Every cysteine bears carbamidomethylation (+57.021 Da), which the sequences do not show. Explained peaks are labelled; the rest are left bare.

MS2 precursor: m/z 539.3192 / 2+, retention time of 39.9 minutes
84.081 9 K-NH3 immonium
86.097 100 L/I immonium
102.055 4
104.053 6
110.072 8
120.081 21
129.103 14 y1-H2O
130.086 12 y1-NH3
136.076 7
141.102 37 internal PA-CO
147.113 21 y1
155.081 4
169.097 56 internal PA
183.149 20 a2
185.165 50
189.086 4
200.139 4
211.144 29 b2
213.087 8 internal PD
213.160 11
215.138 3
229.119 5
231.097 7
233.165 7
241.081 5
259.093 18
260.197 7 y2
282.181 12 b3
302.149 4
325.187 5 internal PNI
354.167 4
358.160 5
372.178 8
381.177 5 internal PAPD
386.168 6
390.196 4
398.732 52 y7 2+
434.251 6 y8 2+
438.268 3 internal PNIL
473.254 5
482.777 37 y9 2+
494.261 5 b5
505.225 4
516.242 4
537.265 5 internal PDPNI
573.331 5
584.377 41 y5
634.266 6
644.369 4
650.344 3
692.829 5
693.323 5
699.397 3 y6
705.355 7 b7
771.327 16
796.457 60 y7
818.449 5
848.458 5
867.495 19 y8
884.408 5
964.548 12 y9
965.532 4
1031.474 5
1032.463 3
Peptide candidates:
1. IPAPDPNILK | 0.99
PTMs: none; Formula: C50H84N12O14; Monoisotopic mass: 1076.6230 Da; Mass error: +0.8 ppm; Share of listed intensity explained: 68%; Cleavages seen: 8 of 9; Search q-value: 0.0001; Stretches of unproven order: P6-N7
Apparently also in the isolation window: LVEEIFIHEDQDK, charge 3, m/z 538.94; its peaks: b2 = 213.16, y3 = 390.20, y4 = 505.23, y5 = 634.27, y6 = 771.33, y7 = 884.41, y8 = 1031.47

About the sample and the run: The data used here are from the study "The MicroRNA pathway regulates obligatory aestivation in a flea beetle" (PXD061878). Taxonomy: Psylliodes chrysocephalus. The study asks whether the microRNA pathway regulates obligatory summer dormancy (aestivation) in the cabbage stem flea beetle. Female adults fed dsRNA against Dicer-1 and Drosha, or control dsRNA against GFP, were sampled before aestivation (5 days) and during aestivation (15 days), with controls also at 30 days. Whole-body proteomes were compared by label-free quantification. Conditions of this sample: material: whole body, adult females (pool of 4). The peptides come from proteins digested with trypsin. How were the spectra acquired? On Q Exactive, using HCD.